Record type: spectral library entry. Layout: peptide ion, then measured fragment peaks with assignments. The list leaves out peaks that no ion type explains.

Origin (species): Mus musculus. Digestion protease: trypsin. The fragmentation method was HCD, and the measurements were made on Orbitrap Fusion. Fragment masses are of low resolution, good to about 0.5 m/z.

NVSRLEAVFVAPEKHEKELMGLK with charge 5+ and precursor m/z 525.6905
	1342.9 | 10 (y11 M+1)
	1341.8 | 10 (y11)
	1213.6 | 14 (y10 M+1)
	1212.7 | 21 (y10)
	1085.6 | 84 (y9 M+1)
	1084.6 | 100 (y9)
	1017.5 | 30 (b9 M+1)
	1016.6 | 40 (b9)
	947.6 | 61 (y8)
	878.7 | 207 (y15^2)
	804.8 | 279 (y21^3 or y14^2)
	755.6 | 834 (y13^2)
	720.1 | 999 (y12^2)
	607.0 | 151 (y10^2)
	603.5 | 310 (b16^3)
	586.3 | 226 (y15^3)
	504.1 | 360 (y13^3)
	480.6 | 605 (y12^3)
	474.3 | 83 (y8^2 or y12-18^3)
	317.2 | 67 (y3)
	214.1 | 72 (b2)
	186.1 | 415 (a2)
	129.1 | 266 (y1-18)
	120.2 | 172 (immonium F)
Assignment confidence: almost certain, 99%

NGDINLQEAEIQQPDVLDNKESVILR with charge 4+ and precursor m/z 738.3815
	1498.8 | 31 (y13 M+1)
	1497.8 | 38 (y13)
	1286.7 | 32 (y11 M+1)
	1285.7 | 32 (y11)
	1186.7 | 74 (y10)
	1084.5 | 187 (b10)
	1073.5 | 145 (y9)
	958.5 | 129 (y8)
	934.2 | 199 (y16^2)
	868.7 | 313 (y15-18^2)
	804.7 | 309 (y14-18^2)
	749.6 | 999 (y13^2)
	643.5 | 130 (y11^2)
	627.2 | 116 (b6)
	514.2 | 89 (b5)
	500.3 | 96 (y4)
	401.2 | 91 (y3)
	314.2 | 74 (b6^2)
	287.1 | 105 (b3)
	175.1 | 115 (y1)
Assignment confidence: almost certain, 99%

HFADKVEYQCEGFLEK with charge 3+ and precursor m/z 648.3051
	1407.7 | 13 (b12)
	1345.5 | 82 (y11 M+1)
	1344.6 | 100 (y11)
	1246.6 | 133 (y10 M+1)
	1245.6 | 237 (y10)
	1227.6 | 70 (y10-18)
	1117.5 | 155 (y9 M+1)
	1116.5 | 288 (y9)
	954.4 | 362 (y8 M+1)
	953.3 | 670 (y8)
	936.4 | 230 (y8-17)
	903.6 | 423 (y15^2)
	894.5 | 256 (y15-18^2)
	827.4 | 354 (b7)
	825.4 | 477 (y7)
	777.9 | 373 (b13^2)
	642.6 | 376 (precursor-18^3)
	593.3 | 240 (y5)
	495.9 | 205 (b8^2)
	471.3 | 297 (b4)
	414.4 | 262 (b7^2)
	389.2 | 185 (y3)
	285.2 | 572 (b2)
	276.1 | 345 (y2)
	257.1 | 424 (a2)
	147.1 | 441 (y1)
	136.1 | 435 (immonium Y)
	129.1 | 999 (y1-18)
	120.2 | 630 (immonium F)
Assignment confidence: almost certain, 99%

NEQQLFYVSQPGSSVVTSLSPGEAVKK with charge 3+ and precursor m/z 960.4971
	1643.8 | 76 (y17 M+1)
	1642.9 | 100 (y17)
	1402.8 | 32 (y14 M+1)
	1401.8 | 37 (y14)
	1315.8 | 42 (y13 M+1)
	1314.7 | 90 (y13)
	1254.9 | 184 (y24^2)
	1216.7 | 168 (y12 M+1)
	1215.6 | 257 (y12)
	1209.3 | 472 (b23-18^2)
	1190.9 | 367 (y23^2)
	1144.8 | 158 (b22-18^2)
	1134.4 | 611 (y22^2)
	1117.7 | 172 (y11 M+1)
	1116.6 | 325 (y11)
	1060.9 | 634 (y21^2)
	1015.6 | 179 (y10)
	978.9 | 202 (y20^2)
	954.6 | 260 (precursor-18^3)
	929.7 | 500 (y19^2)
	886.3 | 145 (y18^2)
	882.4 | 227 (b16^2)
	822.2 | 999 (y17^2)
	815.5 | 285 (y8)
	760.4 | 118 (b6)
	743.4 | 130 (b6-17)
	742.4 | 96 (b6-18)
	729.4 | 102 (y7 M+1)
	728.4 | 289 (y7)
	613.4 | 258 (b5 or y6-18)
	596.3 | 140 (b5-17)
	501.2 | 73 (b4 M+1)
	500.3 | 330 (b4)
	483.2 | 94 (b4-17)
	445.3 | 114 (y4)
	373.2 | 80 (b3 M+1)
	372.2 | 260 (b3)
	355.2 | 124 (b3-17)
	244.1 | 194 (b2)
	216.1 | 196 (a2)
	147.0 | 53 (y1)
	136.1 | 75 (immonium Y)
	129.2 | 291 (y1-18)
Assignment confidence: almost certain, 99%

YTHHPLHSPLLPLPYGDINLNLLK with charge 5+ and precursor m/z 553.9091
	1297.7 | 43 (b11 M+1)
	1296.7 | 73 (b11)
	1260.7 | 30 (y11 M+1)
	1259.7 | 32 (y11)
	1184.6 | 31 (b10 M+1)
	1183.6 | 35 (b10)
	1162.7 | 68 (y10)
	1000.6 | 110 (y9 M+1)
	999.6 | 150 (y9)
	974.5 | 45 (b8 M+1)
	973.5 | 64 (b8)
	970.1 | 71 (b17^2)
	886.4 | 47 (b7)
	827.6 | 44 (y7)
	754.2 | 187 (b13^2)
	715.5 | 117 (y6 M+1)
	714.5 | 192 (y6)
	697.5 | 256 (b12^2)
	649.1 | 999 (b11^2)
	630.6 | 294 (y11^2)
	600.4 | 153 (y5)
	592.5 | 866 (b10^2)
	535.6 | 136 (b14^3 or b9^2)
	488.4 | 82 (y4 M+1)
	487.4 | 352 (y4)
	373.3 | 75 (y3)
	261.1 | 186 (b4-18^2)
	260.2 | 131 (y2)
	147.1 | 115 (y1)
	136.1 | 130 (immonium Y)
	130.1 | 77 (y1-17)
	129.1 | 71 (y1-18)
Assignment confidence: almost certain, 99%